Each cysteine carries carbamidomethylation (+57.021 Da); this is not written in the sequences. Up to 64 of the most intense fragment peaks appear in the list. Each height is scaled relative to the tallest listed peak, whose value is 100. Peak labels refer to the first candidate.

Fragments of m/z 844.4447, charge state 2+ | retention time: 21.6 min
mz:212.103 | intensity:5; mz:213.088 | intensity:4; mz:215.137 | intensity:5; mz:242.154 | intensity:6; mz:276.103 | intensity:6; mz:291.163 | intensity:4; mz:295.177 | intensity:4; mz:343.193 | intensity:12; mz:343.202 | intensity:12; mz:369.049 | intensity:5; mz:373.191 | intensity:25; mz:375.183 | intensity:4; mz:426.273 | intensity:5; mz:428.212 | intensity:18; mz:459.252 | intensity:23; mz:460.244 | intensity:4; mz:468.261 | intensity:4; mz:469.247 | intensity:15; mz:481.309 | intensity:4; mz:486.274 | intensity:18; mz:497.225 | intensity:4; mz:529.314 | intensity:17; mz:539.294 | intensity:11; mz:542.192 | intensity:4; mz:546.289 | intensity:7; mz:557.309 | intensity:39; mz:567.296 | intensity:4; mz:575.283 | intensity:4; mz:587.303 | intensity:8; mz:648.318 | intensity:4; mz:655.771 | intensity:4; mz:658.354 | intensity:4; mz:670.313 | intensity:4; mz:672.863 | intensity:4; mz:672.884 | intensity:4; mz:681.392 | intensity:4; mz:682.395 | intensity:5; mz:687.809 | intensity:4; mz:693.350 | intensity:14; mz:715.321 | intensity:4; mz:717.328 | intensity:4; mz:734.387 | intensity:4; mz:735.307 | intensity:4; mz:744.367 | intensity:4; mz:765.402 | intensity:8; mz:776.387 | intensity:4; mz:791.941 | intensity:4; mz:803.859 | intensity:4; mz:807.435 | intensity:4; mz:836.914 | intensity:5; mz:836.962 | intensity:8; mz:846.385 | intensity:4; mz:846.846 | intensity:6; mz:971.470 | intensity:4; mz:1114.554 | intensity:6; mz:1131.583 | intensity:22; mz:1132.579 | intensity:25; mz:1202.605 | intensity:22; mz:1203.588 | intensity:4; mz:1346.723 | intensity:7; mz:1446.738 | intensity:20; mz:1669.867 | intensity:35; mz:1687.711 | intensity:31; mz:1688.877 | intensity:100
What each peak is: 291.16 -> y3; 459.25 -> y5; 546.29 -> y6; 693.35 -> y7; 1131.58 -> y11; 1202.61 -> y12; 658.35 -> y13++; 1446.74 -> y14; 242.15 -> b2; 373.19 -> b3; 486.27 -> b4; 557.31 -> b5; 1114.55 -> y11-NH3; 468.26 -> b4-H2O; 469.25 -> b4-NH3; 539.29 -> b5-H2O; 529.31 -> a5; 1132.58 -> y11 iso1
Match: QLMLAPNNIFSPASGK
Chance of being right: 0.99
PTMs: none
Formula: C75H122N20O22S
Protein: DNA-directed RNA polymerase subunit beta' (rpoC, B2UQY1)
Location: 486-501
Species: Akkermansia muciniphila
Neutral mass: 1686.875 Da
Order taken from the database: Q1-L2, P6-I9, P12-A13, S14-K16

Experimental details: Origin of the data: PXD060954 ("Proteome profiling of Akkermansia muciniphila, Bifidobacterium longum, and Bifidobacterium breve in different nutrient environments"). Sampled organism(s): Akkermansia muciniphila ATCC BAA-835. Sample details: strain: ATCC BAA-835; treatment: monoculture; medium: BHI base medium; material: cell pellet; time: 24 h. Protease used: trypsin. Mass spectrometer used: timsTOF Pro.